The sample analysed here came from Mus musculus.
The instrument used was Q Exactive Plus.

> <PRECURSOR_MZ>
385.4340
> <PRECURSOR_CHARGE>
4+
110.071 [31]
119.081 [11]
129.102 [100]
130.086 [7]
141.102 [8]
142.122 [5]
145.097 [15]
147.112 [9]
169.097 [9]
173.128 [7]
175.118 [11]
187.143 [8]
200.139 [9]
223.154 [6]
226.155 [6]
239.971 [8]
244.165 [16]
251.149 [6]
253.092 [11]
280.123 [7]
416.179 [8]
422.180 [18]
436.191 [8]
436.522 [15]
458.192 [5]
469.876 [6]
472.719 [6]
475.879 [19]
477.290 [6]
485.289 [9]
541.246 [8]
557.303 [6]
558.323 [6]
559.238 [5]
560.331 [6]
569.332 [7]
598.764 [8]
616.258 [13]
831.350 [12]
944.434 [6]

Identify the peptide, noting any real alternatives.
LTQDHLSQGHC[Carbamidomethyl]SR
Estimated probability: 99%

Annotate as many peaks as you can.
{"immonium H": 110.071, "y_12+++": 475.879, "y_3": 422.180, "y_5": 616.258, "y_7": 831.350, "y_1": 175.118, "y_7++": 416.179, "a_2": 187.143, "y_9++": 541.246, "y_10++": 598.764, "y_4++": 280.123, "y_8++": 472.719, "y_8": 944.434, "y_4": 559.238}

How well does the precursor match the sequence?
The deviation from the calculated m/z of 385.4337 is +0.9 ppm.

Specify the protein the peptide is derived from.
AF4/FMR2 family member 1 (Aff1, O88573), residues 154 to 166.

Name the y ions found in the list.
y1, y3, y4, y5, y7, y8, y9, y10 and y12.